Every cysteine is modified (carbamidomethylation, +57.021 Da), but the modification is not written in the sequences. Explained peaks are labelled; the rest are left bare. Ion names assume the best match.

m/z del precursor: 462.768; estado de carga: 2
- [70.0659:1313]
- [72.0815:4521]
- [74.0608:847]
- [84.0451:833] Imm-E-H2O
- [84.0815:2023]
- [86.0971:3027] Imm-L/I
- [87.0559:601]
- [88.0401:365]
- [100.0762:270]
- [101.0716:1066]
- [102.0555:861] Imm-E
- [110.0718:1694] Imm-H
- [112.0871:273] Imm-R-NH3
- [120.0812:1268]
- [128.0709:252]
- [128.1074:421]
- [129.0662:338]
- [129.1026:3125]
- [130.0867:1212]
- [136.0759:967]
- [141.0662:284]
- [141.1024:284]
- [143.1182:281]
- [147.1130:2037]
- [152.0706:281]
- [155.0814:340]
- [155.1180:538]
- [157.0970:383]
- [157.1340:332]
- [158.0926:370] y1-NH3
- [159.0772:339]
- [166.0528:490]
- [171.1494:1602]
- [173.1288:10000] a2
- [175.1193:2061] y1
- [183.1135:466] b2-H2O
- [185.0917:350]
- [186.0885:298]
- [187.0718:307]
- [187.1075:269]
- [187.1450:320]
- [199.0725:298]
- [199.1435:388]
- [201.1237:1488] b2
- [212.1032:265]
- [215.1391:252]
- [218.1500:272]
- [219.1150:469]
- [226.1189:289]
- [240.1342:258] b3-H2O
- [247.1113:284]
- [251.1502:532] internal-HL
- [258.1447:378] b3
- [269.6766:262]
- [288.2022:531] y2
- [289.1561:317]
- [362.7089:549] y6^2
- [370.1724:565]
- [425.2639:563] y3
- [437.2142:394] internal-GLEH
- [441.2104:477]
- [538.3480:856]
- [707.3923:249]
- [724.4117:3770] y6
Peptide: SLGLEHLR (probable, 85%); alternatively SLGELHLR (outside chance, 10%)
Two adjacent residues could be the other way round.
Modifications: none; Chemical formula: C40H69N13O12; Calculated monoisotopic mass: 923.5189 Da; Intensity explained: 46%; Bonds covered: 5 of 7; Precursor neutral mass: 923.521 Da

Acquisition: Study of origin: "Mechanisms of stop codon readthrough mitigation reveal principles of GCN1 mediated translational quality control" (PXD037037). Species in the dataset: Caenorhabditis elegans and Homo sapiens. Enzymatic digestion was performed using trypsin. Spectra from Q Exactive HF, fragmentation method HCD.